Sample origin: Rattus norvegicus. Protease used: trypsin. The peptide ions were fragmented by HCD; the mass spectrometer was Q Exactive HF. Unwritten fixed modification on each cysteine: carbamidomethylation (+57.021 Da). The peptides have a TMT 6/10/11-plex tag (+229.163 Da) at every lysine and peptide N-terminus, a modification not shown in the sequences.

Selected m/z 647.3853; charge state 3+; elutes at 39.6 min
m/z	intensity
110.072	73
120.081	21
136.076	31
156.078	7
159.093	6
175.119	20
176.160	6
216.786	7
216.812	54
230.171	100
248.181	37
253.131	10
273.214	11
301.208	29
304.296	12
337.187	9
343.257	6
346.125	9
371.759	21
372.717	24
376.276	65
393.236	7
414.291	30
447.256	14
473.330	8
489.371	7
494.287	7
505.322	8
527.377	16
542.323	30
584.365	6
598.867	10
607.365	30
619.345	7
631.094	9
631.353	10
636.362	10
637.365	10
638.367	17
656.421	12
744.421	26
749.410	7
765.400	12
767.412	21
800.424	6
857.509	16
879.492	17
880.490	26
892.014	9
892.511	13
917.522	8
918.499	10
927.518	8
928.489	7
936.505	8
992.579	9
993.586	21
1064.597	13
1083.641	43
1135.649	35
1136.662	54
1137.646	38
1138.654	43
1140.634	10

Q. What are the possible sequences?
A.
#1 YTIHIPEDLKPR - 0.99

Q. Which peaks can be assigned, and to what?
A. y1 at 175.119, y4²⁺ at 371.759, y7 at 1083.641, y7²⁺ at 542.323, y8²⁺ at 598.867, b1 at 393.236, b2 at 494.287, b3 at 607.365, b4 at 744.421, b4²⁺ at 372.717, b5 at 857.509, imm(H) at 110.072, imm(Y) at 136.076, tag ion at 230.171